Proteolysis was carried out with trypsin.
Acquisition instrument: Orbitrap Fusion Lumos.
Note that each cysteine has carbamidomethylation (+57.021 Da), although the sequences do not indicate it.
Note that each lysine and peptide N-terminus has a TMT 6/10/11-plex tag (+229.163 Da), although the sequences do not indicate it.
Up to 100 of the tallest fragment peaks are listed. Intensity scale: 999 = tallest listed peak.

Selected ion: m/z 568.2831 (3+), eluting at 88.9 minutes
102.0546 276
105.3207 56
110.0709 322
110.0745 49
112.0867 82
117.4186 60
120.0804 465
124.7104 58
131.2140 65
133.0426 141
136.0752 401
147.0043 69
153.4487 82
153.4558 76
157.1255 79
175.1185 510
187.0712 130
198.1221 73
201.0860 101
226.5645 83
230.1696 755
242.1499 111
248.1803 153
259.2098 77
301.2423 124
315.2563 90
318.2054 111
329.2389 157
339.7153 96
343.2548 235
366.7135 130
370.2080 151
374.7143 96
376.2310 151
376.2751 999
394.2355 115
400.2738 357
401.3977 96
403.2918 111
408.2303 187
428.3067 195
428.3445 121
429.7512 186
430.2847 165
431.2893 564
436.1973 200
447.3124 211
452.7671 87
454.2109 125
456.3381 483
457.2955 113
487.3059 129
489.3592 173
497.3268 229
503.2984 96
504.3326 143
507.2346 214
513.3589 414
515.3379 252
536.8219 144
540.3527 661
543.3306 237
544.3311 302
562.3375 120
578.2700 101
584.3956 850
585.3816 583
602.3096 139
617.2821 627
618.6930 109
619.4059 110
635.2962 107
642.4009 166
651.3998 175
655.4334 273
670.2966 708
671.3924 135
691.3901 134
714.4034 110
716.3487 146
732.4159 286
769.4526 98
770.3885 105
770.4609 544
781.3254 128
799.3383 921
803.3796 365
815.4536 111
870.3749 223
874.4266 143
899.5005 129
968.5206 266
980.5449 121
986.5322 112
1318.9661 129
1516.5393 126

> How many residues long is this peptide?
It contains 12 residues.

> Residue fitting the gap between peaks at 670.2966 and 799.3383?
The residue mass of glutamate (E) is 129.0426, which matches the gap of 129.0417.

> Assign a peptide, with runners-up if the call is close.
LIEM[Oxidation]TAEYACTR
Probability: 99%

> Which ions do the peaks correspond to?
  102.0546 immonium E
  112.0867 immonium R-NH3
  133.0426 immonium C(cam)
  136.0752 immonium Y
  175.1185 y1
  230.1696 intact tag
  315.2563 a1
  343.2548 b1
  428.3445 a2
  436.1973 y3
  456.3381 b2
  507.2346 y4
  585.3816 b3
  670.2966 y5
  714.4034 b4-H2O
  732.4159 b4
  781.3254 y6-H2O
  799.3383 y6
  815.4536 b5-H2O
  870.3749 y7

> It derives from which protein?
Acyl-CoA dehydrogenase family member 9 (ACAD9, A0ABI7WV24), residues 318 to 329.

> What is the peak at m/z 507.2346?
The peak at m/z 507.2346 comes from y4, that is, the last 4 residues (ACTR), charge 1+.

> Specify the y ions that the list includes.
y1, y3, y4, y5, y6 and y7.

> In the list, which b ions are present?
b1, b2, b3 and b4.